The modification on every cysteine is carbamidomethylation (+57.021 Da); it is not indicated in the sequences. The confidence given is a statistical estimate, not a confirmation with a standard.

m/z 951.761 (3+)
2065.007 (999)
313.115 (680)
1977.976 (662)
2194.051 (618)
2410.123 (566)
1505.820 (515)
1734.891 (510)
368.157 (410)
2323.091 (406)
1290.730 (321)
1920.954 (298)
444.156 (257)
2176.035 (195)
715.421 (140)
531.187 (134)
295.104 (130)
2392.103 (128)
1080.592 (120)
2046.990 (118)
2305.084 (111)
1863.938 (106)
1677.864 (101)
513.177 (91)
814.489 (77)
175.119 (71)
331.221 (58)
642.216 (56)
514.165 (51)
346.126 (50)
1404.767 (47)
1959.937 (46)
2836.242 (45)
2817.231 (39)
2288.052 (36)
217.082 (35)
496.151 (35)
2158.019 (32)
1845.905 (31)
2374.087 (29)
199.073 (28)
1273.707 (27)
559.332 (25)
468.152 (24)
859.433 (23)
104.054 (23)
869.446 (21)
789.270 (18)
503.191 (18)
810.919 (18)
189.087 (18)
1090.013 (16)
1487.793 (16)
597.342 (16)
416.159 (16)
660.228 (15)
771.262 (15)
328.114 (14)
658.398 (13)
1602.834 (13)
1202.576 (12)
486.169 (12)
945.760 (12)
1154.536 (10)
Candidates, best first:
1. (-17.03)-QSNMSEESGGEGGDTNPLEHVGVVERR, high, 99%
Elemental formula: C114H181N37O47S
Intensity explained: 91%
Cleavages seen: 23 of 26
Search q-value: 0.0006
From protein: Sodium stibogluconate resistance protein (Tb07.27E10.660, Q57ZF5)
Location: 168-194
Organism: Trypanosoma brucei
Assigned peaks:
175.12 y1
331.22 y2
559.33 y4
658.40 y5
715.42 y6
814.49 y7
1080.59 y9
597.34 y10^2
1290.73 y11
1404.77 y12
1505.82 y13
810.92 y14^2
1677.86 y15
1734.89 y16
1863.94 y17
1920.95 y18
1977.98 y19
2065.01 y20
2194.05 y21
2323.09 y22
2410.12 y23
199.07 b2
313.12 b3
444.16 b4
531.19 b5
660.23 b6
789.27 b7
1273.71 y11-NH3
1602.83 y14-H2O
859.43 y16-NH3^2
2046.99 y20-H2O
2176.04 y21-H2O
2305.08 y22-H2O
2392.10 y23-H2O
295.10 b3-H2O
513.18 b5-H2O
514.17 b5-NH3
642.22 b6-H2O
771.26 b7-H2O
416.16 a4
503.19 a5
945.76 precursor-H2O^3
189.09 int(SE-CO)
217.08 int(SE)
328.11 int(SEE-H2O)
346.13 int(SEE)
104.05 imm. M

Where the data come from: The origin of the sample is Trypanosoma brucei. Conditions of this sample: material: cells; time: bloodstream form. Proteins were digested with trypsin. The instrument was Q Exactive. Charge deconvolution was applied to those fragments whose charge was readable.